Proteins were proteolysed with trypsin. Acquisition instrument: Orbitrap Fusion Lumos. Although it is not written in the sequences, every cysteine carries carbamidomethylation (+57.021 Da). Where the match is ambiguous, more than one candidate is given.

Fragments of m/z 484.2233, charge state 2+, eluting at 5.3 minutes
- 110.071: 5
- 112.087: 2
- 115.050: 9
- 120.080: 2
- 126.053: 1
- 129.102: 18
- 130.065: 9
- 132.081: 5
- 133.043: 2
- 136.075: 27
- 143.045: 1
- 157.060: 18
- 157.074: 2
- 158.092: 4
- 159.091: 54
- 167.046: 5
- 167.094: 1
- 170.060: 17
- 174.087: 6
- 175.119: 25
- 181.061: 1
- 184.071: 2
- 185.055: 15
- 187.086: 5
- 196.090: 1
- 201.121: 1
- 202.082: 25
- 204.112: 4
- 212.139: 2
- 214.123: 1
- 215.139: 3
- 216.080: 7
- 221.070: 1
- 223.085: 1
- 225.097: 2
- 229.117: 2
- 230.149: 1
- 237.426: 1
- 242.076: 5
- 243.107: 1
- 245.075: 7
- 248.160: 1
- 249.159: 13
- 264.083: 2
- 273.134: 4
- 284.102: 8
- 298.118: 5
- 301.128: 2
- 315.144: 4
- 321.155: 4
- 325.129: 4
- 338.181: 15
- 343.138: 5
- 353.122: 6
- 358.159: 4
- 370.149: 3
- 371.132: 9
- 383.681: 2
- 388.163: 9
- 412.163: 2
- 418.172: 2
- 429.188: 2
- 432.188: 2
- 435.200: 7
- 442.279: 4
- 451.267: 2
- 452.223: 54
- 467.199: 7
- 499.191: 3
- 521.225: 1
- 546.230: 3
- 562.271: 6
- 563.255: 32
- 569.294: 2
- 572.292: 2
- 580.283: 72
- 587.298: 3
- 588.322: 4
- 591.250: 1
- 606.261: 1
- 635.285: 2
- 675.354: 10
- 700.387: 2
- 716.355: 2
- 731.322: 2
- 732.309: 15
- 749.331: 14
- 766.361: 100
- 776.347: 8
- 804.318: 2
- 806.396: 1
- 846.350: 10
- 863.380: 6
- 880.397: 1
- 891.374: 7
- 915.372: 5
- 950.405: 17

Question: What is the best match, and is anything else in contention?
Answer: SNWQNYR, probability 99%

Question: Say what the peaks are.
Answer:
m/z 766.361: y5
m/z 580.283: y4
m/z 159.091: Imm-W
m/z 452.223: y3
m/z 563.255: y4-NH3
m/z 136.075: Imm-Y
m/z 202.082: b2
m/z 175.119: y1
m/z 338.181: y2
m/z 185.055: b2-NH3
m/z 749.331: y5-NH3
m/z 388.163: b3
m/z 371.132: b3-NH3
m/z 435.200: y3-NH3
m/z 863.380: y6-NH3
m/z 174.087: a2
m/z 562.271: y4-H2O
m/z 158.092: y1-NH3
m/z 315.144: WQ internal
m/z 273.134: NW-CO internal
m/z 321.155: y2-NH3
m/z 370.149: b3-H2O
m/z 499.191: b4-NH3
m/z 432.188: y6-NH3 2+
m/z 301.128: NW internal
m/z 383.681: y5 2+
m/z 429.188: NWQ internal
m/z 112.087: Imm-R-NH3
m/z 184.071: b2-H2O
m/z 243.107: QN internal
m/z 880.397: y6

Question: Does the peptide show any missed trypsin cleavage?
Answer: Missed sites: 0.

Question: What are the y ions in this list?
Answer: y1, y2, y3, y4, y5 and y6.

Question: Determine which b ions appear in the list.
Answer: b2 and b3.

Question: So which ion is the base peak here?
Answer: The m/z 766.361 peak is y5, meaning the last 5 residues (WQNYR), charge 1+.